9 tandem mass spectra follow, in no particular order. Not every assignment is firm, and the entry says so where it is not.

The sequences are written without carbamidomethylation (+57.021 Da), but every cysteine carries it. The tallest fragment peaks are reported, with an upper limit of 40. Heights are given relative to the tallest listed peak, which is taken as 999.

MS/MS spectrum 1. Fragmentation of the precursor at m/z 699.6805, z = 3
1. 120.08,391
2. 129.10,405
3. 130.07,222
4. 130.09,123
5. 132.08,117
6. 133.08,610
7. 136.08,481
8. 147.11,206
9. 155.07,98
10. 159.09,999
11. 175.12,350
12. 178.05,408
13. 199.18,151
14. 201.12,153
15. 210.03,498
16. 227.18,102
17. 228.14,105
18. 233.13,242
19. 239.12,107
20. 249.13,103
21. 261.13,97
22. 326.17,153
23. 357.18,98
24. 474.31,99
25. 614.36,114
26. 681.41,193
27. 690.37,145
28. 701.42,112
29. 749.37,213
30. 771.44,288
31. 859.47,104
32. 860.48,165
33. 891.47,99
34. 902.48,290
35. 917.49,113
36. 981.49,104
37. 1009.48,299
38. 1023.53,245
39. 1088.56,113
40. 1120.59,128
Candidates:
#1 RSTM[+15.9949]VGTPYWMAPEVVTR	90%
Calculated mass: 2096.0183 Da
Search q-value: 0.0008
Matched peaks: y_1 = 175.12, y_4 = 474.31, y_7 = 771.44, y_8 = 902.48, y_9 = 1088.56, b_7 = 749.37, b_9 = 1009.48, a_9 = 981.49, int. PEV = 326.17, imm. Y = 136.08, imm. W = 159.09

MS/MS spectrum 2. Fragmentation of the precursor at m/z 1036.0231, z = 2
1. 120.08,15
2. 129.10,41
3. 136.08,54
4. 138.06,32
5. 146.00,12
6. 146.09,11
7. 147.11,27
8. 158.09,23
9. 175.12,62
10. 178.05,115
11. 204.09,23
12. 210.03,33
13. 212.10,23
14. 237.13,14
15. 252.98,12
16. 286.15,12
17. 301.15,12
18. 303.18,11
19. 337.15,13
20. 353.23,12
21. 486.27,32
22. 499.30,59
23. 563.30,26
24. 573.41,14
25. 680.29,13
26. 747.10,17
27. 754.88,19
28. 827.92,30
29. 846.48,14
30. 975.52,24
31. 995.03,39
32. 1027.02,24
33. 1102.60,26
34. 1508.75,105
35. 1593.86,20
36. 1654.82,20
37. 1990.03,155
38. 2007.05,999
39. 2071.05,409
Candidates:
#1 RPVPPEVAQQYQDIM[+15.9949]QR	90%
Calculated mass: 2070.0317 Da
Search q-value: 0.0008
Protein: Coiled-coil and C2 domain-containing protein 1A (CC2D1A, Q6P1N0)
Matched peaks: y_1 = 175.12, y_2 = 303.18, y_4 = 563.30, b_3 = 353.23, b_8 = 846.48, b_10 = 1102.60, b_13 = 1508.75, b_13^2 = 754.88, y_1-NH3 = 158.09, y_2-NH3 = 286.15, y_4-CH4SO = 499.30, y_14-CH4SO = 1654.82, b_2-NH3 = 237.13, precursor-H2O^2 = 1027.02, precursor = 2071.05, imm. Y = 136.08

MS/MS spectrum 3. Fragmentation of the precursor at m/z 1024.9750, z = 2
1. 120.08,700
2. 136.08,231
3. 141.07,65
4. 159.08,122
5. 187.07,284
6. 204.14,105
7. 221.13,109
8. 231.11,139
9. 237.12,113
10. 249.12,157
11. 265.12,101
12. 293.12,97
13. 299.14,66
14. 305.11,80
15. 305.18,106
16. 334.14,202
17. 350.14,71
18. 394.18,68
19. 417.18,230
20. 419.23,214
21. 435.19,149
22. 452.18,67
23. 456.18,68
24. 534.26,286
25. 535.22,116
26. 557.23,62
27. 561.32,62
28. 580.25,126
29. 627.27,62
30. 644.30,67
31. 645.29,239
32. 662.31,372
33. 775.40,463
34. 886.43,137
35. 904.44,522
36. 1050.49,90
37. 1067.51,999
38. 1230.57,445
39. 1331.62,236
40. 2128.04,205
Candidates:
#1 AFSDGSSFARHQRCHTGK	60%
Matched peaks: y_2 = 204.14, y_3 = 305.18, y_7 = 886.43, imm. F = 120.08

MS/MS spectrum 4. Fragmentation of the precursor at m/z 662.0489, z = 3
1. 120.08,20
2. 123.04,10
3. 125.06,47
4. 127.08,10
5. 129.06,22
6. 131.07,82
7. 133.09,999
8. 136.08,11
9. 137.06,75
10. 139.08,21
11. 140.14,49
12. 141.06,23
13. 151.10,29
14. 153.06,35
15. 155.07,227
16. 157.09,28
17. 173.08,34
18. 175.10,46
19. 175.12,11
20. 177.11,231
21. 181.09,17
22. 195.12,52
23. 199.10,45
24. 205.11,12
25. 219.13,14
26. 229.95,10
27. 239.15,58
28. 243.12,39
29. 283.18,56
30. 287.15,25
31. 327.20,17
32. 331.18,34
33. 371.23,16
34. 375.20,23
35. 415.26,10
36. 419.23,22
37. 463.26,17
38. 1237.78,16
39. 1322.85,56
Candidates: no confident match

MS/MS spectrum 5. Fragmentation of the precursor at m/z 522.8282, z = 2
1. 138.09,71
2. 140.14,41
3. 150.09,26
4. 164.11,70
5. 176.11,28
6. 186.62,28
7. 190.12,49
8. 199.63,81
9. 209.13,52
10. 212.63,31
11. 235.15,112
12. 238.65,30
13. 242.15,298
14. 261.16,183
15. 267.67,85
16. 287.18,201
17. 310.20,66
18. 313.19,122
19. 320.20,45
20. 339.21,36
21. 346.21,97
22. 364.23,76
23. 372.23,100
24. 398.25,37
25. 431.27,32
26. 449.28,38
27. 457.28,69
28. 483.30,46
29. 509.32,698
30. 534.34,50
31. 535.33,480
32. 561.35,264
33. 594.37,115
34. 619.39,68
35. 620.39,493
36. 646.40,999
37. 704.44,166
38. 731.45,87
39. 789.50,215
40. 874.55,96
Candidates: no reliable match

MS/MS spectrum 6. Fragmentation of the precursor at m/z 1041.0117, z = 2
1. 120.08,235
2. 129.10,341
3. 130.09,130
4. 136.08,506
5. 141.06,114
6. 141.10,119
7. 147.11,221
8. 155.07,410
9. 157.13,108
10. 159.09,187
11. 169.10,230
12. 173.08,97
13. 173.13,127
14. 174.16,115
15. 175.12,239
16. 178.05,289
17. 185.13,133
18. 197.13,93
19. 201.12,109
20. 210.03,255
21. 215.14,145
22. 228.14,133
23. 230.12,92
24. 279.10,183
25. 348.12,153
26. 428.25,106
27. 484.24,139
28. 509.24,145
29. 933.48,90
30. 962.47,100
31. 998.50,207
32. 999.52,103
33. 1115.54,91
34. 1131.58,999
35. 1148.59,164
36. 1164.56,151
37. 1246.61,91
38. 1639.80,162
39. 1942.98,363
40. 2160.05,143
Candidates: not identified

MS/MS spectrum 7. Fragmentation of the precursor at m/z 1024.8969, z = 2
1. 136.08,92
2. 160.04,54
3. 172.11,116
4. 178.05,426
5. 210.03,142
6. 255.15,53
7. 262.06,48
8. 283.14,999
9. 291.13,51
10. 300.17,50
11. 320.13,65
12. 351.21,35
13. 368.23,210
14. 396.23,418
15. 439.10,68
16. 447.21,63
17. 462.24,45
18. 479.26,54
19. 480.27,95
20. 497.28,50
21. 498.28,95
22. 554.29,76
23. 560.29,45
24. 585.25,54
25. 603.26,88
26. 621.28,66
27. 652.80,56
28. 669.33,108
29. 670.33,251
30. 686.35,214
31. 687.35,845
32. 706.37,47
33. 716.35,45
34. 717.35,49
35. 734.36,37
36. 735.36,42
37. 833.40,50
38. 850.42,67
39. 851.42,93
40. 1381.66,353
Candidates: unknown

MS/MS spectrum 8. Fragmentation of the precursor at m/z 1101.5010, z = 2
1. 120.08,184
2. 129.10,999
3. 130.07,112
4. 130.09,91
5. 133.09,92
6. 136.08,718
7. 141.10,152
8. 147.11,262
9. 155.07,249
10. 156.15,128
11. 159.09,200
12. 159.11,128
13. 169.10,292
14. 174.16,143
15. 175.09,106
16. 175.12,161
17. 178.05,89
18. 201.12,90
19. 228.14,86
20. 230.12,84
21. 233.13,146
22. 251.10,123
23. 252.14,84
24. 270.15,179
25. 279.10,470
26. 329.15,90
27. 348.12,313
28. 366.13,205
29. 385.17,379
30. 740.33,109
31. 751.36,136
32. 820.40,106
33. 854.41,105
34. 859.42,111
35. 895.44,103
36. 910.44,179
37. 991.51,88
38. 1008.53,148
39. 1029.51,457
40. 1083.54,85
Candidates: none found

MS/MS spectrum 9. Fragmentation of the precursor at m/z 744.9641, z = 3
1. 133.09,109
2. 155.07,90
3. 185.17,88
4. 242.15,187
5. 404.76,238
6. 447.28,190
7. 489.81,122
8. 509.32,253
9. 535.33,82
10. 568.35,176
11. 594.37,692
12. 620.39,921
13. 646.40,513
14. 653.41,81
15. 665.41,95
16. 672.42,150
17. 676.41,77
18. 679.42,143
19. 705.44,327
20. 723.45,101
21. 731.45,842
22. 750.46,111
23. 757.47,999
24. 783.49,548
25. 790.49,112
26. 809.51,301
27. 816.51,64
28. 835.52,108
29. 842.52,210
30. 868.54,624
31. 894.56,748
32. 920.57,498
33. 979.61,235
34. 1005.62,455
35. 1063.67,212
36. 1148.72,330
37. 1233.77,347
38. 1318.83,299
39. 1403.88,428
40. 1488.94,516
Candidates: no reliable match

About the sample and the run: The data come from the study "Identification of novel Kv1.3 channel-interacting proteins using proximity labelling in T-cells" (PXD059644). The sample was prepared from Homo sapiens. Proteins were proteolysed with trypsin. Data acquired on Q Exactive. Fragment peaks have been charge-reduced to 1+ wherever their charge could be determined.